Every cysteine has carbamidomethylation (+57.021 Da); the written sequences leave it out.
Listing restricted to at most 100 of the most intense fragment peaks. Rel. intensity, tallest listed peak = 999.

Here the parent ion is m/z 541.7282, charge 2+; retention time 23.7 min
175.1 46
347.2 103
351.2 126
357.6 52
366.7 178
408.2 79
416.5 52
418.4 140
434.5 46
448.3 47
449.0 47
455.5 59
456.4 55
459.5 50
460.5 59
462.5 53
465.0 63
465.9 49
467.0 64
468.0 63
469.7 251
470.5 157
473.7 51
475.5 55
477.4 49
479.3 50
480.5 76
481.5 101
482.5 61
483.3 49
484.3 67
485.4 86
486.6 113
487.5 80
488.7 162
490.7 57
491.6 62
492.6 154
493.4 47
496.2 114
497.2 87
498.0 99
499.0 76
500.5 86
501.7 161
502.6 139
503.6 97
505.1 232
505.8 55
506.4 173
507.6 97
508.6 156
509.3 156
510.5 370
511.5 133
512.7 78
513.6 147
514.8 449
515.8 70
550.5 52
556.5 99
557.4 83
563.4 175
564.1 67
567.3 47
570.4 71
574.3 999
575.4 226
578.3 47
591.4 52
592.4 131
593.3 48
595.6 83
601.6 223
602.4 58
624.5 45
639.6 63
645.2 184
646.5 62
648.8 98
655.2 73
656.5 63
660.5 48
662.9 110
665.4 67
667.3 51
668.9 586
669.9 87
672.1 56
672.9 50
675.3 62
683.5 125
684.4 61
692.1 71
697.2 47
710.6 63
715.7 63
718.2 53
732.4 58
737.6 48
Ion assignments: none made
Top candidate: unknown

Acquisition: Sampled organism(s): Saccharomyces cerevisiae. The sample: material: cells; treatment: DSSO crosslinking 2.5 mM; extract: GFP-Trap pull-down. For digestion, trypsin was used. Spectra were recorded on LTQ Orbitrap Velos using CID fragmentation. Low-resolution MS/MS; allow 0.5 m/z on fragment masses.